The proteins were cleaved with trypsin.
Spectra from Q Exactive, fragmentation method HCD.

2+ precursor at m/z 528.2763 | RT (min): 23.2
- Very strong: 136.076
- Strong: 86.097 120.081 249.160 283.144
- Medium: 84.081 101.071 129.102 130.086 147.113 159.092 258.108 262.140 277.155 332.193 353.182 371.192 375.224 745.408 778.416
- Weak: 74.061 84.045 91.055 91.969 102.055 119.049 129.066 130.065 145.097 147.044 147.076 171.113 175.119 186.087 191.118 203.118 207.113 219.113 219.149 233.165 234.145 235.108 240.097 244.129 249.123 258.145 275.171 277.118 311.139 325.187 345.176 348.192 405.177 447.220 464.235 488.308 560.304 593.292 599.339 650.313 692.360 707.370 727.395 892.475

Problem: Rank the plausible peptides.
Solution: YFEQLIDK
Match confidence: confident

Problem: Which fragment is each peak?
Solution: Imm-E-H2O 84.045, Imm-K-NH3 84.081, Imm-L/I 86.097, Imm-Q 101.071, Imm-E 102.055, Imm-F 120.081, y1-H2O 129.102, y1-NH3 130.086, Imm-Y 136.076, y1 147.113, internal-EQ-H2O 240.097, y2-H2O 244.129, internal-FE-CO 249.123, internal-EQ 258.108, y2 262.140, internal-FE 277.118, a2 283.144, b2 311.139, internal-EQL-H2O 353.182, internal-EQL 371.192, y3 375.224, internal-FEQ 405.177, y4 488.308, y5-NH3 599.339, y6-H2O 727.395, y6 745.408, y7 892.475

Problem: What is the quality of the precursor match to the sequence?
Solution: Error +4.3 ppm vs. calculated m/z 528.2740.

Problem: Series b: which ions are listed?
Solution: b2.